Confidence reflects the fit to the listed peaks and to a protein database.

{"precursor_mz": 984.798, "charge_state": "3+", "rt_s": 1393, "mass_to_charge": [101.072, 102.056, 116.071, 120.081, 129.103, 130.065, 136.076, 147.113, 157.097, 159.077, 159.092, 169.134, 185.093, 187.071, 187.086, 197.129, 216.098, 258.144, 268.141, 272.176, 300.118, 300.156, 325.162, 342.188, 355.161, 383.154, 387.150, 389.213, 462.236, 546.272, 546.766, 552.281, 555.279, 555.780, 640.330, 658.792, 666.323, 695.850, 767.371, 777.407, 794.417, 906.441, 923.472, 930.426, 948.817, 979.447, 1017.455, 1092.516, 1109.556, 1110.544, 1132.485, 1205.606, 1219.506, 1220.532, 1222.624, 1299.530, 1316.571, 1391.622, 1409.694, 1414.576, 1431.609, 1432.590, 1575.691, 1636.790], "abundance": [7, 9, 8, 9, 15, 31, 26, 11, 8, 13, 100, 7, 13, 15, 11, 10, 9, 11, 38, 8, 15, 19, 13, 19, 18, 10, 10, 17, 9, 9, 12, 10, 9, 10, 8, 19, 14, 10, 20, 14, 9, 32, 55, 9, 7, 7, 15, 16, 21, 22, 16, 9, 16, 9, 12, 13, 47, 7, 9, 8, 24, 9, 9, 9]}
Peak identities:
- 147.11: y1
- 389.21: y3
- 552.28: y4
- 666.32: y5
- 767.37: y6
- 930.43: y7
- 1017.46: y8
- 1132.49: y9
- 1219.51: y10
- 1316.57: y11
- 658.79: y11++
- 1431.61: y12
- 342.19: b2
- 794.42: b7
- 923.47: b8
- 462.24: b8++
- 1109.56: b9
- 555.28: b9++
- 1222.62: b10
- 640.33: b11++
- 1636.79: b14
- 129.10: y1-H2O
- 258.14: y2-NH3
- 1299.53: y11-NH3
- 1414.58: y12-NH3
- 1220.53: y21-NH3++
- 325.16: b2-NH3
- 777.41: b7-NH3
- 906.44: b8-NH3
- 1092.52: b9-NH3
- 546.27: b9-H2O++
- 546.77: b9-NH3++
- 1205.61: b10-NH3
- 695.85: b12-H2O++
- 157.10: internal PS-CO
- 159.08: internal GE-CO
- 185.09: internal PS
- 187.07: internal GE
- 216.10: internal TN
- 300.12: internal DPS
- 300.16: internal GLE
- 387.15: internal PSDS
- 101.07: imm Q
- 102.06: imm E
- 136.08: imm Y
- 159.09: imm W
- 555.78: b9++ isotope
Top candidate: [Carbamidomethyl]-QRPGQGLEWIGEIDPSDSYTNYNQK
Confidence in the match: low
Neutral mass: 2951.372 Da

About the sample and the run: The proteins had been digested by trypsin. The peptide ions were fragmented by HCD; the mass spectrometer was Q Exactive HF.